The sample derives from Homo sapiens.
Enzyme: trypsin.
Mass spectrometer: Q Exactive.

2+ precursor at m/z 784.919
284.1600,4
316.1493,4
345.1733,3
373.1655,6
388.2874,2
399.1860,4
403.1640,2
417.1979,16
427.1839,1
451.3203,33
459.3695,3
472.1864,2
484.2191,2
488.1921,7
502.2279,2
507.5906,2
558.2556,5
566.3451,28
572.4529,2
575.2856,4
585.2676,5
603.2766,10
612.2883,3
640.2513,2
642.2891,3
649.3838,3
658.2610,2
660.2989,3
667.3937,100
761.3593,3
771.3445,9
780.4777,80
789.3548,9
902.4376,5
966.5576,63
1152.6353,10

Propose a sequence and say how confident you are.
TSLDWWITDK[TMTpro] [0.99]

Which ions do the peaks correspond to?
[(667.3937, "y3"), (780.4777, "y4"), (966.5576, "y5"), (451.3203, "y1"), (566.3451, "y2"), (417.1979, "b4"), (603.2766, "b5"), (1152.6353, "y6"), (771.3445, "b6-H2O"), (789.3548, "b6"), (488.1921, "internal DWW"), (373.1655, "internal WW"), (585.2676, "b5-H2O"), (902.4376, "b7"), (575.2856, "a5"), (399.1860, "b4-H2O"), (284.1600, "b3-H2O"), (316.1493, "internal SLD"), (345.1733, "internal WW-CO"), (649.3838, "y3-H2O"), (761.3593, "a6"), (502.2279, "internal SLDW")]

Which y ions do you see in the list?
y1, y2, y3, y4, y5 and y6.